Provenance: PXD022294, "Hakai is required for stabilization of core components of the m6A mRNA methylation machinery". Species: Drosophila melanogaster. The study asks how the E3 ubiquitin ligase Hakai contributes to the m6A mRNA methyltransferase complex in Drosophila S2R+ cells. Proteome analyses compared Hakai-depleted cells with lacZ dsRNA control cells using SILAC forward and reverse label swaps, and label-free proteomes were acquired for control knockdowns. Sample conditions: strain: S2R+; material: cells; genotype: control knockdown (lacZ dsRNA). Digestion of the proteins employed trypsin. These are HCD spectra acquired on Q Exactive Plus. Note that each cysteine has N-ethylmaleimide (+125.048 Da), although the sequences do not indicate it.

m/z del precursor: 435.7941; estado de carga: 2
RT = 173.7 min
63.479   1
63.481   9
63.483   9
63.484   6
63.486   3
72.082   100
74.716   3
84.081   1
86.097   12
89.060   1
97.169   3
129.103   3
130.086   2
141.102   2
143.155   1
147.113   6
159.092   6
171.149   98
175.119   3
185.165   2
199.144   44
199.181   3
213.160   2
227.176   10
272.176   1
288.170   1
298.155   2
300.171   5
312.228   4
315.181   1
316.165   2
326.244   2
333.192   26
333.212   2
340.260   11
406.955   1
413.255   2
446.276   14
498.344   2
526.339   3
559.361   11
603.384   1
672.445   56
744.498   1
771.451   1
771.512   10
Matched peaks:
  147.11 y1 +K
  333.19 y2 +W
  446.28 y3 +L
  559.36 y4 +L
  672.45 y5 +L
  771.51 y6 +V
  199.14 b2 +VV
  312.23 b3 +L
  129.10 y1-H2O
  130.09 y1-NH3
  315.18 y2-H2O
  316.17 y2-NH3
  171.15 a2
  185.17 internal-VL-CO
  199.18 internal-LL-CO
  213.16 internal-VL
  227.18 internal-LL
  272.18 internal-LW-CO
  300.17 internal-LW
  326.24 internal-VLL
  340.26 internal-LLL
  413.26 internal-LLW
  526.34 internal-LLLW
  72.08 imm V
  84.08 imm K-NH3
  86.10 imm L/I
  159.09 imm W
Assignment: VVLLLWK (near certain)
Mods: none; Calculated mass: 869.5739 Da; Precursor error: -0.2 ppm; Protein's organism: Drosophila melanogaster; Residues whose order the peaks leave open: none